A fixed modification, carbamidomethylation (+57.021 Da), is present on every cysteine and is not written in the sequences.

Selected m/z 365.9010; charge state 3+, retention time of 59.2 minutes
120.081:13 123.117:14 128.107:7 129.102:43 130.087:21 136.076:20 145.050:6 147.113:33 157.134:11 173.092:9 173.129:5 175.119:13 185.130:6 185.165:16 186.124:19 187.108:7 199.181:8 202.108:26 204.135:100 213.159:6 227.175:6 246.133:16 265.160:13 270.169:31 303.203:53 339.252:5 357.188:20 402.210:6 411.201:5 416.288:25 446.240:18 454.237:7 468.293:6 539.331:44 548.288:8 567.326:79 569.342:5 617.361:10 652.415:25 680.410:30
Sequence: AERPLIIVGK
Reliability: firm, 99%
Alternatives: nothing close
Precursor mass error: -0.0 ppm | Explained intensity: 69% | Backbone bonds with an ion: 7 of 9 | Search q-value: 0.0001 | Protein: 2-hydroxyacyl-CoA lyase (692884, Q2F5Z5) | Position in protein: 227-236 | Protein's organism: Bombyx mori | Order not fixed by the main ion series: A1-R3
Peaks accounted for:
  204.135 y2
  567.326 b5
  303.203 y3
  539.331 a5
  129.102 y1-18
  147.113 y1
  680.410 b6
  416.288 y4
  652.415 a6
  130.087 y1-17
  357.188 b3
  186.124 y2-18
  185.165 internal IV-28
  173.092 a2
  199.181 internal LI-28
  187.108 y2-17
  454.237 b4
  213.159 internal IV
  227.175 internal LI

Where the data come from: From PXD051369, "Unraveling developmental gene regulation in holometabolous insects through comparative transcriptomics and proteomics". The sample was taken from Bombyx mori. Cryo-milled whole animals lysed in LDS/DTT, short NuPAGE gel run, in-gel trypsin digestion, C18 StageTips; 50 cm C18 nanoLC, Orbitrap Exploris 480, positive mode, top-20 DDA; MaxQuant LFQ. Experimental condition: material: whole animal; time: egg, freshly laid (white); stage: egg. Protease for the digest: trypsin. These are HCD spectra acquired on Orbitrap Exploris 480.